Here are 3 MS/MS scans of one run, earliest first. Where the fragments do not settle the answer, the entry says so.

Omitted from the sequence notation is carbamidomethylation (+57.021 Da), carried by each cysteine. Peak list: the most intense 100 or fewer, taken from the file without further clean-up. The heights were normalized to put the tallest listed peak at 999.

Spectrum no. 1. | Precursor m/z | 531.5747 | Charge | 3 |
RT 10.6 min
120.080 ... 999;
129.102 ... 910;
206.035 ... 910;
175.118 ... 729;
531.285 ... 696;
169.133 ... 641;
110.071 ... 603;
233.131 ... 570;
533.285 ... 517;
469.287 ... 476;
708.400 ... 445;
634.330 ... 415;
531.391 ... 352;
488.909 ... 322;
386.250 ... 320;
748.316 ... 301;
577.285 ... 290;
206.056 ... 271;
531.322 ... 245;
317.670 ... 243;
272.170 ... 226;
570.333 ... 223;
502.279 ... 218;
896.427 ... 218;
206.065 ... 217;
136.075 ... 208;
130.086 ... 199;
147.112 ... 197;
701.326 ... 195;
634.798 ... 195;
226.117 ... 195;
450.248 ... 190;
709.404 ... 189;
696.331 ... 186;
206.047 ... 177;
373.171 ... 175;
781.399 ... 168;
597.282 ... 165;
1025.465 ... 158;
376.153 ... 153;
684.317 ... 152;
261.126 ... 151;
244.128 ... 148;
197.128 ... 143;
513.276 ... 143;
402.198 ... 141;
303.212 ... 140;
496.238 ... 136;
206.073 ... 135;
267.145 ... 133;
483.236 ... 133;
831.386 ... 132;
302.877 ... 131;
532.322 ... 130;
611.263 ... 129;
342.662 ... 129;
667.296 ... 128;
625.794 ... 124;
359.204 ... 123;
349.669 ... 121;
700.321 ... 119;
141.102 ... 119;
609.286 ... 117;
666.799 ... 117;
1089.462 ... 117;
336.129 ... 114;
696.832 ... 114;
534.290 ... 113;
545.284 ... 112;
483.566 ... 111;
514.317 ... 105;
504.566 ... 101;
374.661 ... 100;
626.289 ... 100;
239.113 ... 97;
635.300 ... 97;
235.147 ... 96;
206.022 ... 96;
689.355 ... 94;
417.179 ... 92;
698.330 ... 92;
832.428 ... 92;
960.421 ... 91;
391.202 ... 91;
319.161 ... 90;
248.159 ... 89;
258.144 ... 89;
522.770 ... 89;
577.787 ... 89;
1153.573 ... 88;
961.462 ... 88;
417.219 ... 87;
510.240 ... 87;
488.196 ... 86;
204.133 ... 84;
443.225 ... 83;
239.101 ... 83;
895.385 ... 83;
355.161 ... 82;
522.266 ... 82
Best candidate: M(+15.99)LDKEDFTM(+31.99)MKR (prob. 60%); M(+15.99)LDKEDFTMM(+31.99)KR (prob. 30%)
Same sequence; the site is what is uncertain.
Annotated peaks, taking the likeliest candidate: 120.08 = F immonium, 175.12 = y_1, 197.13 = b_2-CH4SO, 233.13 = a_2, 261.13 = b_2, 303.21 = y_2, 349.67 = y_5 2+, 355.16 = int(DKE-H2O), 373.17 = int(DKE), 374.66 = b_6 2+, 376.15 = b_3, 488.20 = int(DKED), 510.24 = p-CH4SO 3+, 597.28 = y_4, 609.29 = y_9 2+, 666.80 = y_10 2+, 667.30 = y_10 2+ isotope, 684.32 = b_6-CH4SO, 698.33 = y_5, 748.32 = b_6, 831.39 = b_7-CH4SO, 895.39 = b_7, 960.42 = y_7, 1089.46 = y_8

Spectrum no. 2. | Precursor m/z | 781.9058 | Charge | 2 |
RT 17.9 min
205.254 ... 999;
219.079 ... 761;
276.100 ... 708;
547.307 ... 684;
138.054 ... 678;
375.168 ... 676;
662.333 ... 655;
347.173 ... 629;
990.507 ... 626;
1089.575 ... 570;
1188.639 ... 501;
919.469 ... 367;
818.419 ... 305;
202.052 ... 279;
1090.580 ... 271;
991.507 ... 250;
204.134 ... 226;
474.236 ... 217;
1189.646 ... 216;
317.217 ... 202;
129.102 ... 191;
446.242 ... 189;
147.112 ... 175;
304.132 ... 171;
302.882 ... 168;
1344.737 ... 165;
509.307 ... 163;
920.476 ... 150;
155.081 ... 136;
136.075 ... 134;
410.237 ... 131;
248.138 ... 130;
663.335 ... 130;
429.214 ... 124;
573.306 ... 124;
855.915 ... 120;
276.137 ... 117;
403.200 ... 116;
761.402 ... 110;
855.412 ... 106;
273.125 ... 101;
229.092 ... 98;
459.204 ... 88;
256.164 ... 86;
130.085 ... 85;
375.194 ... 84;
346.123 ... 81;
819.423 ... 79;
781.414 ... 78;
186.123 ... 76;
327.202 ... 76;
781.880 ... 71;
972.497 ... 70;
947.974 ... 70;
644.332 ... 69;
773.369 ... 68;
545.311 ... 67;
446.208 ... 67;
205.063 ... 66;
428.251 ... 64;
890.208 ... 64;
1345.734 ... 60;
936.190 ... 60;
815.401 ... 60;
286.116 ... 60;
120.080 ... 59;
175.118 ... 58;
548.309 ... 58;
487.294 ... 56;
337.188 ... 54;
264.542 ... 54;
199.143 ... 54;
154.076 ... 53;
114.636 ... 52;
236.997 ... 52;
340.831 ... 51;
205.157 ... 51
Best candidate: AM(+15.99)GVVVATGVN(+0.98)TEIGK (prob. 99%)
Annotated peaks: 129.10 = y_1-H2O, 130.09 = y_1-NH3, 147.11 = y_1, 155.08 = b_2-CH4SO, 186.12 = y_2-H2O, 199.14 = int(VV), 204.13 = y_2, 205.06 = int(M(+15.99)G), 219.08 = b_2, 256.16 = int(GVV), 276.10 = b_3, 304.13 = int(M(+15.99)GV), 317.22 = y_3, 346.12 = int(N(+0.98)TE), 347.17 = a_4, 375.17 = b_4, 403.20 = int(M(+15.99)GVV), 410.24 = b_5-CH4SO, 428.25 = y_4-H2O, 446.24 = a_5, 459.20 = int(N(+0.98)TEI), 474.24 = b_5, 509.31 = b_6-CH4SO, 545.31 = a_6, 547.31 = y_5, 548.31 = y_5 isotope, 573.31 = b_6, 662.33 = y_6, 663.34 = y_6 isotope, 761.40 = y_7, 818.42 = y_8, 819.42 = y_8 isotope, 919.47 = y_9, 920.48 = y_9 isotope, 972.50 = y_10-H2O, 990.51 = y_10, 991.51 = y_10 isotope, 1089.58 = y_11, 1090.58 = y_11 isotope, 1188.64 = y_12, 1189.65 = y_12 isotope, 1344.74 = y_14, 1345.73 = y_14 isotope

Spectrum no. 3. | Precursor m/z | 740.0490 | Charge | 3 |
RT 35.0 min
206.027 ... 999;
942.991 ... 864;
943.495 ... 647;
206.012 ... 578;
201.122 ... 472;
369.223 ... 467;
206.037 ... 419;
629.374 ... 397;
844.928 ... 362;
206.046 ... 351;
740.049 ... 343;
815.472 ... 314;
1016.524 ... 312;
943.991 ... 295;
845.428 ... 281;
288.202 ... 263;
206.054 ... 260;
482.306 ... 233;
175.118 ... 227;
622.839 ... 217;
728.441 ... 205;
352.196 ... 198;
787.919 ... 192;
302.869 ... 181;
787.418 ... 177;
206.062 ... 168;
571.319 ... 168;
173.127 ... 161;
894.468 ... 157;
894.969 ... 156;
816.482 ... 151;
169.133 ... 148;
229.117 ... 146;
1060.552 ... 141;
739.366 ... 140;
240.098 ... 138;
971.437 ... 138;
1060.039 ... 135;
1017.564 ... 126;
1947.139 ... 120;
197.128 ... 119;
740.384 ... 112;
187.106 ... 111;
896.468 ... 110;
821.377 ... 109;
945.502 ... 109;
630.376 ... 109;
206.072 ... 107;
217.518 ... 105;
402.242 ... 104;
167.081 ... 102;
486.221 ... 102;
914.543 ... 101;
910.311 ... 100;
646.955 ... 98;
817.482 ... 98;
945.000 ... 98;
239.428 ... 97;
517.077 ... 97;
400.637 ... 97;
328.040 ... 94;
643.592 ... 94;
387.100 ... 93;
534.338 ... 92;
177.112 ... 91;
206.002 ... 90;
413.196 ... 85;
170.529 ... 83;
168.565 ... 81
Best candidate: VSFPVDSELPPNVSVFIPPR with a sodium ion in place of a proton (+21.982 Da) (unlocalised) (prob. 90%)
Annotated peaks: 175.12 = y_1, 187.11 = b_2, 352.20 = y_3-NH3, 369.22 = y_3, 482.31 = y_4, 629.37 = y_5, 630.38 = y_5 isotope, 728.44 = y_6, 740.05 = p 3+, 740.38 = p 3+ isotope, 787.42 = y_14 2+, 787.92 = y_14 2+ isotope, 815.47 = y_7, 816.48 = y_7 isotope, 817.48 = y_7 2nd isotope, 844.93 = y_15 2+, 845.43 = y_15 2+ isotope, 894.47 = y_16 2+, 894.97 = y_16 2+ isotope, 914.54 = y_8, 942.99 = y_17 2+, 943.50 = y_17 2+ isotope, 943.99 = y_17 2+ 2nd isotope, 1016.52 = y_18 2+, 1060.04 = y_19 2+

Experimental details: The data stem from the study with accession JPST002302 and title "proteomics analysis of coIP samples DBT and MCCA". The material is from Mus musculus. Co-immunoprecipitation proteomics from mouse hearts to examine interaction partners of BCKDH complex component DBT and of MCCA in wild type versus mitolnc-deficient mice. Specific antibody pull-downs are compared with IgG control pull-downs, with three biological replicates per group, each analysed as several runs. Recorded for this sample: genotype: wild type; treatment: anti-DBT antibody pull-down. Proteins were proteolysed with trypsin. Fragment spectra were generated by HCD and measured on Q Exactive.